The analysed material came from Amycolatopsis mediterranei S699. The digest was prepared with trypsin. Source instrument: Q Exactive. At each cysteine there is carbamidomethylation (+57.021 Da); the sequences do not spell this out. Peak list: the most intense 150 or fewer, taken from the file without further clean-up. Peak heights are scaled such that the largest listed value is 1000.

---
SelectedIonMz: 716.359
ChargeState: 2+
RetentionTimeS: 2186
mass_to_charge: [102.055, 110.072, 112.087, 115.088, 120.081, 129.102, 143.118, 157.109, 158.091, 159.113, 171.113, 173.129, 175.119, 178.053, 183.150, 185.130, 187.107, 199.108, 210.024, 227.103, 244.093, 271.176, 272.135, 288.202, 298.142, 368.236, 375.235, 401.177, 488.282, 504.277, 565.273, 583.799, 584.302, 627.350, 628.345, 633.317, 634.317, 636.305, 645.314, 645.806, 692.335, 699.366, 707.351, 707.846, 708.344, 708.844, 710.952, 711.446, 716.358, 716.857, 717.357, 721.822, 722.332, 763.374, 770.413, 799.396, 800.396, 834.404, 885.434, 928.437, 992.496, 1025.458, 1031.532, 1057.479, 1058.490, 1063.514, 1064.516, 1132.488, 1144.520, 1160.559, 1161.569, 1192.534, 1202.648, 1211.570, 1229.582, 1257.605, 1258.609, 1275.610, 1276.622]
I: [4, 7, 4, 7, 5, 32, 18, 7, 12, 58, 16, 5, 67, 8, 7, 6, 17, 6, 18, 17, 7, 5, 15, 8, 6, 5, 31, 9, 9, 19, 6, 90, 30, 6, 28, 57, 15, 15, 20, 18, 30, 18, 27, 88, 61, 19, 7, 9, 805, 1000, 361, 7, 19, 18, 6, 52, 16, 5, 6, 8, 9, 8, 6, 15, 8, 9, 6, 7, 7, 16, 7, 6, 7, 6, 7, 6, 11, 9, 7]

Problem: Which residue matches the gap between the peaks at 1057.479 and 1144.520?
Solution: The two peaks differ by 87.041; this matches serine (S), residue mass 87.032.

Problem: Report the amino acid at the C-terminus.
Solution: Arginine, i.e. R.

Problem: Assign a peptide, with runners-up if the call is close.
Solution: RDELGLDEESLR, 99%

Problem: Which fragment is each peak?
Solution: immonium E (102.055) | immonium R-NH3 (112.087) | int LG-CO (143.118) | y1-H2O (157.109) | y1-NH3 (158.091) | int LG (171.113) | y1 (175.119) | y2-NH3 (271.176) | b2 (272.135) | y2 (288.202) | y3 (375.235) | b3 (401.177) | y4 (504.277) | y5 (633.317) | y5 13C (634.317) | precursor-H2O++ (707.351) | precursor-NH3++ (707.846) | precursor-NH3++ 13C (708.344) | precursor-NH3++ 13C2 (708.844) | precursor++ (716.358) | precursor++ 13C (716.857) | precursor++ 13C2 (717.357) | b7 (799.396) | b7 13C (800.396) | b8 (928.437) | y9 (1031.532) | b9 (1057.479) | b9 13C (1058.490) | b10 (1144.520) | y10 (1160.559) | y10 13C (1161.569) | b11 (1257.605) | y11 (1275.610) | y11 13C (1276.622)